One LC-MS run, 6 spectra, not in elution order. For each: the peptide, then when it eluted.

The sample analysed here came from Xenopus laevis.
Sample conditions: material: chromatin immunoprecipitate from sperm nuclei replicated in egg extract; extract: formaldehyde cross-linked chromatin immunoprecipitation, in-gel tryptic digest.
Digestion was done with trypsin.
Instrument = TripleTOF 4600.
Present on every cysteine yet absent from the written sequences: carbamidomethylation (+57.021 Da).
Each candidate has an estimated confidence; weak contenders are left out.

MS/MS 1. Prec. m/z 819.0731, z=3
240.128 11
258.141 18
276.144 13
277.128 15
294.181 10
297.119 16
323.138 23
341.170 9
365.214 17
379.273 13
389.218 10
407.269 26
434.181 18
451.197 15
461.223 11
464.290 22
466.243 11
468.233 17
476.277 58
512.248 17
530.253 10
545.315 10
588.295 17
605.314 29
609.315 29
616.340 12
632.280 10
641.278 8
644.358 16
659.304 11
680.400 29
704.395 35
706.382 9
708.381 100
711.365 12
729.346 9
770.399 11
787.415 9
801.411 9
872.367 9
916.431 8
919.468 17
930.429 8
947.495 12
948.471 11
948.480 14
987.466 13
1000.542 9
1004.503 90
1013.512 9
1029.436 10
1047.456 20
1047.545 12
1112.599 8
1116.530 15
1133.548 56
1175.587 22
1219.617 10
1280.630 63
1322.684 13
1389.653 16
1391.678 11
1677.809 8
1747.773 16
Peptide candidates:
1. VPPLGPM(+15.99)PNQQFEGQDVESLEK 0.98
Fragment annotation: y4 476.277 | y5 605.314 | y6 704.395 | y8 947.495 | y9 1004.503 | y10 1133.548 | y11 1280.630 | b3 294.181 | b4 407.269 | b5 464.290 | b7 708.381 | b9 919.468 | b10 1047.545 | b11 1175.587 | b12 1322.684 | y2-H2O 258.141 | y5-NH3 588.295 | y7-H2O 801.411 | y8-NH3 930.429 | y9-NH3 987.466 | y10-NH3 1116.530 | y11-NH3 2+ 632.280 | b8-H2O 787.415 | a4 379.273 | internal PPLGPM(+15.99) 609.315
Elution time: 106.7 minutes

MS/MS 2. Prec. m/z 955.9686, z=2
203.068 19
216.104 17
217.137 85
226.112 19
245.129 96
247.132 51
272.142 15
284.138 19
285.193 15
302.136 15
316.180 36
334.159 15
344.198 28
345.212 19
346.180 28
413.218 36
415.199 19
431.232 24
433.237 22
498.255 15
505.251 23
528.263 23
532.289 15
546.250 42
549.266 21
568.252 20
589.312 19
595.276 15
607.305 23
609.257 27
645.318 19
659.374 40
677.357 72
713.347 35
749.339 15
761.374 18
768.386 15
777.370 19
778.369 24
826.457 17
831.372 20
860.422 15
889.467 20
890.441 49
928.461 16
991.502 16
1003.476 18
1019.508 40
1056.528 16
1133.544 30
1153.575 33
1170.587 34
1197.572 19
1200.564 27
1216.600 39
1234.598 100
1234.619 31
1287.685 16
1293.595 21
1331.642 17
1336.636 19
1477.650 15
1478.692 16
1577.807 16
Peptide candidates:
1. KSM(+15.99)AATGNLENTPFVSDL 0.99
Fragment annotation: y2 247.132 | y3 334.159 | y4 433.237 | y6 677.357 | b5 505.251 | b8 777.370 | b9 890.441 | b10 1019.508 | b11 1133.544 | b12 1234.598 | b13 1331.642 | b14 1478.692 | b15 1577.807 | y9-H2O 1003.476 | b7-H2O 645.318 | b9-CH4SO 826.457 | b12-CH4SO 1170.587 | b12-H2O 1216.600 | a10 991.502 | internal VSD 302.136 | internal TPF 346.180 | internal PFVS 431.232
Elution time: 111.0 minutes

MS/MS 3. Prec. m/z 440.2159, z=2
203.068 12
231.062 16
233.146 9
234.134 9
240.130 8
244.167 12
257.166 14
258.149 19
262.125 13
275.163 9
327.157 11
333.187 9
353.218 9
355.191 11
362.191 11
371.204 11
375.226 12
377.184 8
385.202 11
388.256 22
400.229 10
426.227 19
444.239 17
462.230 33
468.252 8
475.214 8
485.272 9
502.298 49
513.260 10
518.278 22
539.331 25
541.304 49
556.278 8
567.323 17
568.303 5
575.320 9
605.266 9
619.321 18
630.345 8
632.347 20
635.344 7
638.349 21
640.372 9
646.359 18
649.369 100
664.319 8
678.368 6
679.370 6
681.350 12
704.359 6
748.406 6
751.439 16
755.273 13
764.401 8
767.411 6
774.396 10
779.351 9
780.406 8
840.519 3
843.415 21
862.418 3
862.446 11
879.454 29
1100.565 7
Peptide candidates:
1. DDFNLQK 0.98
Fragment annotation: y3 388.256 | y4 502.298 | y5 649.369 | y6 764.401 | b2 231.062 | b5 605.266 | y2-NH3 258.149 | y4-NH3 485.272 | y5-NH3 632.347 | a2 203.068
Elution time: 51.6 minutes

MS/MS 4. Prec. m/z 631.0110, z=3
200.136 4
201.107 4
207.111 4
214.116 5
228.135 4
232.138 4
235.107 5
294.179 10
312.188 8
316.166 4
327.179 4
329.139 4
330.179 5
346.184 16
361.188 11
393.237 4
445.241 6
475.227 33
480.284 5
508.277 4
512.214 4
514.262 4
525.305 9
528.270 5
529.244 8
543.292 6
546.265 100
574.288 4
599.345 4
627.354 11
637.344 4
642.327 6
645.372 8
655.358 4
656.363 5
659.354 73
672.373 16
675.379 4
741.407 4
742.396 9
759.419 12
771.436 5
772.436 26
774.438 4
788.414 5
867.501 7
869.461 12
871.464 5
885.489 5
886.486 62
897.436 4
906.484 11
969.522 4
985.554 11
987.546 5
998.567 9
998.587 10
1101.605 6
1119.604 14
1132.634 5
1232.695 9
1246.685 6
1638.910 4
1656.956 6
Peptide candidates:
1. FSPLTVNFVNLLAENGR 0.99
Fragment annotation: y2 232.138 | y3 346.184 | y4 475.227 | y5 546.265 | y6 659.354 | y6 2+ 330.179 | y7 772.436 | y8 886.486 | y9 985.554 | y10 1132.634 | y11 1246.685 | b2 235.107 | b4 445.241 | b6 645.372 | b7 759.419 | b8 906.484 | b10 1119.604 | b11 1232.695 | y5-NH3 529.244 | y6-NH3 642.327 | y8-NH3 869.461 | y14-H2O 2+ 771.436 | y15-H2O 1638.910 | b6-H2O 627.354 | b7-H2O 741.407 | b9-H2O 987.546 | a2 207.111 | internal NL 228.135 | internal VNF 361.188 | internal PLTVN 525.305 | internal PLTVNF 672.373
Elution time: 164.8 minutes

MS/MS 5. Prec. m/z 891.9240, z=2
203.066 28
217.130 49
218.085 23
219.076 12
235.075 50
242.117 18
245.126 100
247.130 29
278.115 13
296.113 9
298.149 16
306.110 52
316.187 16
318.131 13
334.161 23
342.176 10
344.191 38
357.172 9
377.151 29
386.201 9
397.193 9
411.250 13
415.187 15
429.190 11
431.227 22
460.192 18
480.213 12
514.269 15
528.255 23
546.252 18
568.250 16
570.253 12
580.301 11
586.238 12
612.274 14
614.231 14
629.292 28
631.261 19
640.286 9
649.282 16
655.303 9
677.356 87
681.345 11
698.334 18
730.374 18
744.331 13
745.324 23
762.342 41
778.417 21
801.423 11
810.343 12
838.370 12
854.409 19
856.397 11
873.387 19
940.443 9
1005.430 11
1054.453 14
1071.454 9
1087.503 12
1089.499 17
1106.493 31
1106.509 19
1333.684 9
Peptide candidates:
1. SM(+15.99)AATGNLENTPFVSDL 0.99
Fragment annotation: y2 247.130 | y3 334.161 | y5 580.301 | y6 677.356 | b2 235.075 | b3 306.110 | b4 377.151 | b8 762.342 | b10 1005.430 | b11 1106.493 | b5-H2O 460.192 | b7-H2O 631.261 | b8-H2O 744.331 | b8-NH3 745.324 | b9-H2O 873.387 | a3 278.115 | internal PFVS 431.227
Elution time: 137.8 minutes

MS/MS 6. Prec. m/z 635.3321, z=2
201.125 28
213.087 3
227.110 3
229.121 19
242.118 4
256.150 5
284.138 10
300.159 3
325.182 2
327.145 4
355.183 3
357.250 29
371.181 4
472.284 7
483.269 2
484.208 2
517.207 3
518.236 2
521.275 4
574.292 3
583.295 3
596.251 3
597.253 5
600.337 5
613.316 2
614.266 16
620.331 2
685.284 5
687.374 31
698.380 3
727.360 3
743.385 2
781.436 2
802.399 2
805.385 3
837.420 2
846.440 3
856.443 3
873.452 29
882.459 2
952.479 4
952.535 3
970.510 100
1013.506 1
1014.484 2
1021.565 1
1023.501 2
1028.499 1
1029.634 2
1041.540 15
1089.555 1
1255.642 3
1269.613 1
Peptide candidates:
1. DIAPWSQDPLK 0.99
Fragment annotation: y3 357.250 | y4 472.284 | y5 600.337 | y6 687.374 | y7 873.452 | y8 970.510 | y9 1041.540 | y9 2+ 521.275 | b2 229.121 | b3 300.159 | b5 583.295 | y7-NH3 856.443 | y8-H2O 952.479 | a2 201.125 | internal DP 213.087 | internal WSQD 517.207 | internal PWSQD 614.266
Elution time: 111.1 minutes